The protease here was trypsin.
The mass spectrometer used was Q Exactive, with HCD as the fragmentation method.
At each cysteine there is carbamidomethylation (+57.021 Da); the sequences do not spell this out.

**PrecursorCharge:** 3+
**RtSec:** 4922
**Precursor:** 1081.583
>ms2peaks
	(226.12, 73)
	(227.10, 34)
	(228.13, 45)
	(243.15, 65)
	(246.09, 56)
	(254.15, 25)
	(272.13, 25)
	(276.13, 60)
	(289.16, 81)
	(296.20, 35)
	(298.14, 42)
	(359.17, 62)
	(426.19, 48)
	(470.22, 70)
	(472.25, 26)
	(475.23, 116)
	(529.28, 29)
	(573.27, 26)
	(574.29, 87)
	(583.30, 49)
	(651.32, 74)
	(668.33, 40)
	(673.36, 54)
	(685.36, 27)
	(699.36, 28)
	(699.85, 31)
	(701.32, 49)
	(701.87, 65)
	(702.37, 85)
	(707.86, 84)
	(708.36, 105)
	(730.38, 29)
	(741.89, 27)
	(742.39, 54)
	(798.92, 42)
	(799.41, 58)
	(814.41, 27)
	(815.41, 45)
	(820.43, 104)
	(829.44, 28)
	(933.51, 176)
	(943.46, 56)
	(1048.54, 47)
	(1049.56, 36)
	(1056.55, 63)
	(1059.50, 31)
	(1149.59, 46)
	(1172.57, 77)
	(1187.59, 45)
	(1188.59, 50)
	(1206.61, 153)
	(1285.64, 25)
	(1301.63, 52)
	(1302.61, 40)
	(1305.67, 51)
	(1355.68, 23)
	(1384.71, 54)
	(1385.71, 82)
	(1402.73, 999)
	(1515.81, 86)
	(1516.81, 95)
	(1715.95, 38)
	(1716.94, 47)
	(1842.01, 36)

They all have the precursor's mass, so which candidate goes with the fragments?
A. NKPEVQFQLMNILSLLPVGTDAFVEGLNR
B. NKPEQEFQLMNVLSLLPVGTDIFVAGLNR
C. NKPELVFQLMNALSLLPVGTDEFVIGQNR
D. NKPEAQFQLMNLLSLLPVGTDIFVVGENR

NKPEAQFQLMNLLSLLPVGTDIFVVGENR, option D. Ion matches (b and y): 2 for A, 2 for B, 4 for C and 23 for D.

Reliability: firm
Peak labels: b2-NH3 (226.12), internal PE (227.10), internal NL (228.13), b2 (243.15), internal MN (246.09), internal PVG (254.15), y2-NH3 (272.13), internal QF (276.13), y2 (289.16), internal PEA (298.14), internal LMN (359.17), internal PVGTD (470.22), y4 (475.23), internal PEAQF (573.27), y5 (574.29), b11^2 (651.32), b6 (668.33), y6 (673.36), internal PEAQFQ (701.32), y13^2 (701.87), y13^2 isotope (702.37), b12^2 (707.86), b12^2 isotope (708.36), b14-H2O^2 (798.92), b14-H2O^2 isotope (799.41), b7 (815.41), y7 (820.43), y8 (933.51), b8 (943.46), y9 (1048.54), b9 (1056.55), y10 (1149.59), b10 (1187.59), y11-H2O (1188.59), y11 (1206.61), b11 (1301.63), y12 (1305.67), y13-H2O (1384.71), y13-NH3 (1385.71), y13 (1402.73), y14 (1515.81), y14 isotope (1516.81), y16 (1715.95), y16 isotope (1716.94)